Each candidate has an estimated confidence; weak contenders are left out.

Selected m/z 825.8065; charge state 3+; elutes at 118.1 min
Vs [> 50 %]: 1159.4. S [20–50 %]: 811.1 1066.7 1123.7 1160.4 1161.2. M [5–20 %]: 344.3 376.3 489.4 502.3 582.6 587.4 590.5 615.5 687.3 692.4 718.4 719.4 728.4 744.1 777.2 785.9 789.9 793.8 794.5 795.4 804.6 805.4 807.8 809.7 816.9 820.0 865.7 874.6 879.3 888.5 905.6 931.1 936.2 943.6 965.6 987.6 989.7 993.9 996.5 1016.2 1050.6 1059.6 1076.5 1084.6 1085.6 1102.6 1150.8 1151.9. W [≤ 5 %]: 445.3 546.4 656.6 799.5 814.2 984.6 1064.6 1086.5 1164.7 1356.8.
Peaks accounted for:
b_1: 344.3
y_1: 376.3
b_2: 445.3
y_2: 489.4
b_3: 502.3
a_4: 587.4
y_3: 590.5
b_4: 615.5
y_11^2+: 687.3
y_4: 719.4
b_5: 728.4
y_12^2+: 744.1
b_13^2+: 785.9
y_13^2+: 794.5
parent-18^3+: 820.0
y_14^2+: 874.6
b_15^2+: 879.3
y_6: 905.6
y_15^2+: 931.1
b_16^2+: 943.6
y_16^2+: 987.6
b_7: 989.7
b_17^2+: 993.9
y_17^2+: 1016.2
b_18^2+: 1050.6
y_18^2+: 1066.7
b_8-18: 1084.6
b_8-17: 1085.6
b_8-17 13C: 1086.5
b_8: 1102.6
b_9: 1159.4
b_9 13C: 1160.4
y_11-17: 1356.8
Best hit: [TMT6plex]-NTGIIC[Carbamidomethyl]TIGPASRSVETLK[TMT6plex], firm, 99%
Modified residues: a TMT 6/10/11-plex tag on the N-terminus, carbamidomethylation on C6 and a TMT 6/10/11-plex tag on K19
Chemical formula: C101[13C]8H189N27[15N]2O33S
Monoisotopic mass: 2474.3932 Da
Error: +1.8 ppm
Explained intensity: 62%
Bonds covered: 14 of 18
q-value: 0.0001
From protein: Pyruvate kinase PKM (PKM, P14618)
Order not fixed by the main ion series: P10-R13, S14-V15

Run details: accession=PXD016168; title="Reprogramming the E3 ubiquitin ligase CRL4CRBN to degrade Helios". Organism: Homo sapiens. Sample details: run type: fraction series; strain: Jurkat; material: cells; health: T-cell acute lymphoblastic leukemia cell line; time: 4 hours; tmt channels: vehicle (DMSO) x3, ALV1 1 µM, ALV2 1 µM; fraction: 10. Proteolysis was carried out with trypsin. Instrument: Orbitrap Fusion Lumos; fragmentation: CID. MS2 resolution: low (0.5 m/z tolerance).